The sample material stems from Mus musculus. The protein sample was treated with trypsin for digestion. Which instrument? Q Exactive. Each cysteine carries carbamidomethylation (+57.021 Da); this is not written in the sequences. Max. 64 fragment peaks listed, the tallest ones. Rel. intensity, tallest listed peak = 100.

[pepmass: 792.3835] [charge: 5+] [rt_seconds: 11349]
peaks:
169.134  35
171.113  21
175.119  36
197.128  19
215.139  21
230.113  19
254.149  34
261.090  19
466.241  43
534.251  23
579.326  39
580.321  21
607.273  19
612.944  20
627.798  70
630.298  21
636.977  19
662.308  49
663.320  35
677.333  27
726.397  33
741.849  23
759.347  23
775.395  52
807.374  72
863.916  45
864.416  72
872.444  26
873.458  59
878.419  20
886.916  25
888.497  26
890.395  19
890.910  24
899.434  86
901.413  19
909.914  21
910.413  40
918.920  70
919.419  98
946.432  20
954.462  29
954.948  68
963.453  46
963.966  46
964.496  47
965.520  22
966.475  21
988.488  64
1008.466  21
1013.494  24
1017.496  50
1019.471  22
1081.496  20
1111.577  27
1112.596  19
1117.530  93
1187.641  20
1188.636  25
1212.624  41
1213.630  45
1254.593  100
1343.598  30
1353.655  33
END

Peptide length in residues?
The peptide has 33 residues.

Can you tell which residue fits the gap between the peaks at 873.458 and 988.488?
Observed 115.030, residue mass 115.027, matched to aspartate (D).

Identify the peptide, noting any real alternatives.
LGSDEKEIM(+15.99)KELM(+15.99)ENGPVQALMEVHEDFFLYQR
Probability correct: 0.99

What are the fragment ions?
175.119 → y1
466.241 → y3
579.326 → y4
726.397 → y5
873.458 → y6
988.488 → y7
1117.530 → y8
1254.593 → y9
627.798 → y9++
1353.655 → y10
677.333 → y10++
741.849 → y11++
807.374 → y12++
863.916 → y13++
899.434 → y14++
963.453 → y15++
171.113 → b2
759.347 → b7
872.444 → b8
1019.471 → b9
918.920 → b16++
612.944 → b16+++
954.462 → y15-H2O++
954.948 → y15-NH3++
909.914 → b16-H2O++
910.413 → b16-NH3++
1008.466 → b18-NH3++
169.134 → PV-CO internal
197.128 → PV internal
254.149 → GPV internal
261.090 → ME internal
864.416 → y13++ M+1
919.419 → b16++ M+1

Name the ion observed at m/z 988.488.
Identity of m/z 988.488: y7 - the last 7 residues (DFFLYQR), charge 1+.

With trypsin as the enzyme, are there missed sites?
Missed sites: 2, after K6 and K10.